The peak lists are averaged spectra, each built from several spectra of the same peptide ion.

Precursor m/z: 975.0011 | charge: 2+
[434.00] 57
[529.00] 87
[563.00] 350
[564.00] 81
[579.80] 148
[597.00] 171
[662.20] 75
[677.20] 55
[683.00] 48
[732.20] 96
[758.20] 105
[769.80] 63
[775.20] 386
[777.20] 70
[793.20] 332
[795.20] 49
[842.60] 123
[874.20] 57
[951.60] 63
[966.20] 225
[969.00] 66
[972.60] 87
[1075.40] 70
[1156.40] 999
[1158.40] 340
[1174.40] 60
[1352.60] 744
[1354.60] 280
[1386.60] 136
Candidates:
1. YTFGQPVPGQVLVEVC[Carbamidomethyl]R: confident
Mods: carbamidomethylation on C16
Chemical formula: C88H137N23O25S
Calculated monoisotopic mass: 1947.9877 Da
Intensity explained: 73%
Bonds covered: 9 of 16
Matched peaks:
[434.00] 57 [y3]
[529.00] 87 [?]
[563.00] 350 [y4]
[564.00] 81 [y4 13C]
[579.80] 148 [?]
[597.00] 171 [b5]
[662.20] 75 [y5]
[677.20] 55 [b6-NH3]
[683.00] 48 [?]
[732.20] 96 [y13-H2O++ or y13-NH3++]
[758.20] 105 [y6-NH3]
[769.80] 63 [y14++]
[775.20] 386 [y6]
[777.20] 70 [?]
[793.20] 332 [b7]
[795.20] 49 [?]
[842.60] 123 [y15++]
[874.20] 57 [y7]
[951.60] 63 [?]
[966.20] 225 [?]
[969.00] 66 [?]
[972.60] 87 [?]
[1075.40] 70 [b10]
[1156.40] 999 [y10]
[1158.40] 340 [?]
[1174.40] 60 [b11]
[1352.60] 744 [y12]
[1354.60] 280 [?]
[1386.60] 136 [b13]

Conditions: Sample: Danio rerio. Peptides were fragmented with CID. Fragment tolerance: 0.5 m/z.